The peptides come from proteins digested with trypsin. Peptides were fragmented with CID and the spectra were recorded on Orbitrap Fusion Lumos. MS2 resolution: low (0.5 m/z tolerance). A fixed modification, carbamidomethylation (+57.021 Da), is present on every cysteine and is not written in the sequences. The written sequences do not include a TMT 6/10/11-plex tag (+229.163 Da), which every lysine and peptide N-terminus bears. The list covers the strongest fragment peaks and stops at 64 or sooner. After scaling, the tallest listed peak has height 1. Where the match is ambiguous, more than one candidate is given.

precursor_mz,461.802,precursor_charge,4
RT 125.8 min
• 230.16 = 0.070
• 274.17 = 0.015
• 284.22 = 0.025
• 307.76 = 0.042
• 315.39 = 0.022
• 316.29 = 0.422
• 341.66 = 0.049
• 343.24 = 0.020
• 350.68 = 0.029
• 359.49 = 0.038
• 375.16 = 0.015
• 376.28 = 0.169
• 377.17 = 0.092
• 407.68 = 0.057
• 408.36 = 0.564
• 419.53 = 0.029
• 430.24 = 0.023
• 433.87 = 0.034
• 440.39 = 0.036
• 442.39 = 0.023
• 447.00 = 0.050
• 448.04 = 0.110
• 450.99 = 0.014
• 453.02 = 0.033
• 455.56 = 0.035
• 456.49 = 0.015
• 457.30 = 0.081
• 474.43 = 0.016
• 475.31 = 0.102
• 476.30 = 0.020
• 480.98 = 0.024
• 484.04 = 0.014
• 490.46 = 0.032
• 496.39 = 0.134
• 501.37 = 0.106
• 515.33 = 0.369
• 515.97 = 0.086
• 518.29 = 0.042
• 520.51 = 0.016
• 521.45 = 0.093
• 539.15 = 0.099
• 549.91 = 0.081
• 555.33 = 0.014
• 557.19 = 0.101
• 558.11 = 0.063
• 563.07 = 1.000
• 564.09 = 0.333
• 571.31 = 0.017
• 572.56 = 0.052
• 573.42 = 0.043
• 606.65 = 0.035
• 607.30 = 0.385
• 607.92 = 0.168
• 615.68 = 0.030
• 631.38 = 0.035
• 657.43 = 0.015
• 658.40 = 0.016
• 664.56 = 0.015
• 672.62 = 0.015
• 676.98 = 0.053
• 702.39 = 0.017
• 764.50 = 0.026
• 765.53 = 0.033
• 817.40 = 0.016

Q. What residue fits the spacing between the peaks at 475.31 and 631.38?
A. Between the peaks lies a gap of 156.07, matching arginine (R), for which the residue mass is 156.10.

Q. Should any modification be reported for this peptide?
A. No, none to report.

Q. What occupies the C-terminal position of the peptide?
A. Lysine (K)

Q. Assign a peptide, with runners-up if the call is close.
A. IKDILGDRVK
Confidence in the match: 99%

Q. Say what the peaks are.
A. b3++ = 408.36; y3++ = 316.29; b7++ = 607.30; y7++ = 515.33; y1 = 376.28; y9+++ = 501.37; y2 = 475.31; b5++ = 521.45; b6++ = 549.91; y3 = 631.38; y2 13C = 476.30; b1 = 343.24

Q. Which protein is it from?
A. Amine oxidase [flavin-containing] B (Maob, P19643), residues 221 to 230.

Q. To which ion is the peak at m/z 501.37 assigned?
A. m/z 501.37 is y9+++: the last 9 residues (KDILGDRVK), charge 3+.

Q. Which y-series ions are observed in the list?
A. y1, y2, y3, y7 and y9.